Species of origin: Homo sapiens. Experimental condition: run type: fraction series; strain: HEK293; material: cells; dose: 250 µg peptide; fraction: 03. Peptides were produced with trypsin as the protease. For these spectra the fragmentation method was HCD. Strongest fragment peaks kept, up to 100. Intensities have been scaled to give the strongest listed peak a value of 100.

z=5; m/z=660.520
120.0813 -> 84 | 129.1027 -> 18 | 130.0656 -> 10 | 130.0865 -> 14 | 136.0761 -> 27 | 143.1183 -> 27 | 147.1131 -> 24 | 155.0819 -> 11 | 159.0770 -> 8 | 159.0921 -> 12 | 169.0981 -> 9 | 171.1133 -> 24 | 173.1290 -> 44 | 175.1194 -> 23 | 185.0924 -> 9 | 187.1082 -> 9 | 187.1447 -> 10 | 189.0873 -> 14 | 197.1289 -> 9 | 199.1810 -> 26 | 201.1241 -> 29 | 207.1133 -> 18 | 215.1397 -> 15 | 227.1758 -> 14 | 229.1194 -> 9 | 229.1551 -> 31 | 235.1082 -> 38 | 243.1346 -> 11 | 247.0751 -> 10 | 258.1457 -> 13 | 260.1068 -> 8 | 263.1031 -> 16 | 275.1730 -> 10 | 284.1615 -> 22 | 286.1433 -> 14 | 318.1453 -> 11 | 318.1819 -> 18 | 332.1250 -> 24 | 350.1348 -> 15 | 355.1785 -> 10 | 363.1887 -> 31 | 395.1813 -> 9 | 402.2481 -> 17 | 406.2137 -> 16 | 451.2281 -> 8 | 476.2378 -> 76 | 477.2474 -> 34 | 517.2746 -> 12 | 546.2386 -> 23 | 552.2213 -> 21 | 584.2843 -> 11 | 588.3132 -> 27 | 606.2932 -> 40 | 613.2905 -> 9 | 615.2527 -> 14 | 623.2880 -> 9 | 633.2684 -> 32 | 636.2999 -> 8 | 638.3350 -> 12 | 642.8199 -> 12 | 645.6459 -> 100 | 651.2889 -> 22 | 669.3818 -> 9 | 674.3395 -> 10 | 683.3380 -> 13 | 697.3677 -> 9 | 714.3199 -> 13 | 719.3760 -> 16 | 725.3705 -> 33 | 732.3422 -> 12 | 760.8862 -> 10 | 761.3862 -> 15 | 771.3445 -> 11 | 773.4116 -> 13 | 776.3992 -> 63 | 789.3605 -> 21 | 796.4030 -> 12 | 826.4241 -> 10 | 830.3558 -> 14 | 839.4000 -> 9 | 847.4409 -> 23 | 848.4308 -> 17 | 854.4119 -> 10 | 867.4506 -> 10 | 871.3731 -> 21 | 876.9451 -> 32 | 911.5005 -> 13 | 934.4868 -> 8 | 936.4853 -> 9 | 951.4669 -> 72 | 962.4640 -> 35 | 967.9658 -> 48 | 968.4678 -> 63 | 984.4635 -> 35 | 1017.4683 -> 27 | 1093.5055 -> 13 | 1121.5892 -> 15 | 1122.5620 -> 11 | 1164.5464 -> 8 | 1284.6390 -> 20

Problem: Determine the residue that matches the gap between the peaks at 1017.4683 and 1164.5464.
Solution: The gap equals 147.0781 and corresponds to phenylalanine (F), which has a residue mass of 147.0684.

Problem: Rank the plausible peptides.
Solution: PYGPMSVGLDFSLPGMEHVYGIPEHADNLR 99%

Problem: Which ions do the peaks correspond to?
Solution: F immonium = 120.0813, Y immonium = 136.0761, int(GL-CO) = 143.1183, int(GP) = 155.0819, int(SV-H2O) = 169.0981, int(GL) = 171.1133, int(SL-CO) = 173.1290, y1 = 175.1194, int(SV) = 187.1082, int(SL) = 201.1241, int(FS-CO) = 207.1133, int(LD) = 229.1194, int(FS) = 235.1082, int(DF) = 263.1031, y5-NH3²⁺ = 286.1433, b3 = 318.1453, int(DFS-H2O) = 332.1250, int(DFS) = 350.1348, y6²⁺ = 363.1887, y3 = 402.2481, y8²⁺ = 476.2378, int(IPEH) = 477.2474, y4 = 517.2746, b5 = 546.2386, int(PGMEH) = 552.2213, y5 = 588.3132, y16³⁺ = 613.2905, b6-H2O = 615.2527, b6 = 633.2684, y11²⁺ = 642.8199, y17³⁺ = 645.6459, int(PGMEHV) = 651.2889, y18³⁺ = 683.3380, b7-H2O = 714.3199, y6 = 725.3705, b7 = 732.3422, y13²⁺ = 760.8862, y13²⁺+i = 761.3862, b8-H2O = 771.3445, b8 = 789.3605, y7 = 854.4119, y8 = 951.4669, y17²⁺ = 967.9658, y17²⁺+i = 968.4678, b10 = 1017.4683, y10 = 1121.5892, b11 = 1164.5464, y11 = 1284.6390

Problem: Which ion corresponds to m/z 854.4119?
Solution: m/z: 854.4119 | Ion: y7 | Description: the last 7 residues (EHADNLR), charge 1+

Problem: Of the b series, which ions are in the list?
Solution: b3, b5, b6, b7, b8, b10 and b11.

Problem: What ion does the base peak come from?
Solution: m/z 645.6459: y17³⁺, the last 17 residues (PGMEHVYGIPEHADNLR), charge 3+.

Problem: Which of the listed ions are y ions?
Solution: y1, y3, y4, y5, y6, y7, y8, y10, y11, y13, y16, y17 and y18.